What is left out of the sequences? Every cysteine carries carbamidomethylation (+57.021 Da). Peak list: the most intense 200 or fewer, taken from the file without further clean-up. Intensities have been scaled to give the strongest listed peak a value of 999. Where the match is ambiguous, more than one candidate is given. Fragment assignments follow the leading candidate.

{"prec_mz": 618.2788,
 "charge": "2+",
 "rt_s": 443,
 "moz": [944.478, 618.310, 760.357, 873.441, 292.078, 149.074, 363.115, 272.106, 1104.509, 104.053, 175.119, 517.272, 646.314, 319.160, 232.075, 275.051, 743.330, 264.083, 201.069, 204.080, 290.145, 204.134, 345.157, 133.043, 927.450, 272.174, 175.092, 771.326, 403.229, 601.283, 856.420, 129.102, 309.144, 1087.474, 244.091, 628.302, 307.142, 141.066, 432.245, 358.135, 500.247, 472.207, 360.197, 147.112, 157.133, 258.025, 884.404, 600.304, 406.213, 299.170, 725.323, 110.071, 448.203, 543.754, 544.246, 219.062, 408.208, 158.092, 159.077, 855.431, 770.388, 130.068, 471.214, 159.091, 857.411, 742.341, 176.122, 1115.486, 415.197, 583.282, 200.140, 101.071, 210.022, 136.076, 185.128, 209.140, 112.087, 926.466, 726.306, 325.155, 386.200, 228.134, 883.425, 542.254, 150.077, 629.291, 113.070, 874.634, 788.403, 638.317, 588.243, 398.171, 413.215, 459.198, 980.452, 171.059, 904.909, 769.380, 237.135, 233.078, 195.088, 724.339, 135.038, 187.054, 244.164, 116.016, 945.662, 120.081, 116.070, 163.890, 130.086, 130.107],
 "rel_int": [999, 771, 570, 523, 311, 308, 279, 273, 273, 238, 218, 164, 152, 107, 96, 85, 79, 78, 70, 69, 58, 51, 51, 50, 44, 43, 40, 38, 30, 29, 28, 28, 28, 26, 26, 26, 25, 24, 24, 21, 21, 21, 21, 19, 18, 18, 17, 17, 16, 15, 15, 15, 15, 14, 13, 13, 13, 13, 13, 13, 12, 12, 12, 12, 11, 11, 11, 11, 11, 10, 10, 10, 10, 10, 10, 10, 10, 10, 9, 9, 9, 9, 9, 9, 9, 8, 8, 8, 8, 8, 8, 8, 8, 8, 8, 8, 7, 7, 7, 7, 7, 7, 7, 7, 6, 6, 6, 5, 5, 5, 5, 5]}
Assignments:
mz,ion
175.12,y1
290.15,y2
403.23,y3
517.27,y4
646.31,y5
760.36,y6
873.44,y7
944.48,y8
1104.51,y9
292.08,b2
363.12,b3
158.09,y1-NH3
386.20,y3-NH3
500.25,y4-NH3
628.30,y5-H2O
629.29,y5-NH3
742.34,y6-H2O
743.33,y6-NH3
855.43,y7-H2O
856.42,y7-NH3
926.47,y8-H2O
927.45,y8-NH3
1087.47,y9-NH3
543.75,y9-H2O 2+
544.25,y9-NH3 2+
264.08,a2
157.13,internal-AL-CO
185.13,internal-AL
200.14,internal-LN-CO
204.08,internal-CA-CO
228.13,internal-LN
232.08,internal-CA
244.09,internal-NE
299.17,internal-ALN
345.16,internal-CAL
358.14,internal-NEN
459.20,internal-CALN
104.05,imm(M)
112.09,imm(R-NH3)
133.04,imm(C(cam))
176.12,y1 13C
233.08,internal-CA 13C
Proposed peptide: MCALNENIDR
Chance of being right: 99%
Modified residues: only the fixed ones
Calculated mass: 1234.5434 Da
Intensity explained: 65%
Bond coverage: 9 of 9
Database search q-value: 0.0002
Measured neutral mass: 1234.543 Da

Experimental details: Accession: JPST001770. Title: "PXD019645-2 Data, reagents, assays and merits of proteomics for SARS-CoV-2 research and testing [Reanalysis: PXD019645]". Protease used: trypsin. Acquired on Orbitrap Fusion Lumos.